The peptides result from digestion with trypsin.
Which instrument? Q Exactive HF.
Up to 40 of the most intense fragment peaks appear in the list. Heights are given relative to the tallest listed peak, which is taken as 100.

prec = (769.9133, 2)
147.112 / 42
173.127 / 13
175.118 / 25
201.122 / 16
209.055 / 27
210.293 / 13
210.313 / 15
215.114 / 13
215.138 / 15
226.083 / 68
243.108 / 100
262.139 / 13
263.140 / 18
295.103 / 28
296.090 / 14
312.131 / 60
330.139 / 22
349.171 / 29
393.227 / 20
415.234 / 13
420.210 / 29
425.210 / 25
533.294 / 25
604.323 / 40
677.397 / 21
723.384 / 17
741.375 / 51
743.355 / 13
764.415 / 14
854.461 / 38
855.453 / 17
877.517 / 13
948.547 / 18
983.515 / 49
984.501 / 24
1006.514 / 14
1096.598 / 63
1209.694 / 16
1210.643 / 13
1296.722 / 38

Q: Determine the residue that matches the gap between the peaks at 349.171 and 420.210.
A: The peaks are 71.039 apart, matching alanine (A) with residue mass 71.037.

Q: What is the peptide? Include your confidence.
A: NQSLLELHALASDK
Confidence in the match: confident

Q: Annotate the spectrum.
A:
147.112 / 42 y1
173.127 / 13 SL-CO internal
175.118 / 25 unknown
201.122 / 16 SL internal
209.055 / 27 unknown
210.293 / 13 unknown
210.313 / 15 unknown
215.114 / 13 a2
215.138 / 15 unknown
226.083 / 68 b2-NH3
243.108 / 100 b2
262.139 / 13 y2
263.140 / 18 unknown
295.103 / 28 unknown
296.090 / 14 unknown
312.131 / 60 b3-H2O
330.139 / 22 b3
349.171 / 29 y3
393.227 / 20 HALA internal
415.234 / 13 unknown
420.210 / 29 y4
425.210 / 25 b4-H2O
533.294 / 25 y5
604.323 / 40 y6
677.397 / 21 unknown
723.384 / 17 y7-H2O
741.375 / 51 y7
743.355 / 13 unknown
764.415 / 14 unknown
854.461 / 38 y8
855.453 / 17 unknown
877.517 / 13 unknown
948.547 / 18 unknown
983.515 / 49 y9
984.501 / 24 unknown
1006.514 / 14 b9
1096.598 / 63 y10
1209.694 / 16 y11
1210.643 / 13 unknown
1296.722 / 38 y12

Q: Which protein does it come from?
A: Ferritin, mitochondrial (FTMT, Q8N4E7), residues 171 to 184.

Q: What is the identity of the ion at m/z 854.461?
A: m/z 854.461 represents y8, namely the last 8 residues (LHALASDK), charge 1+.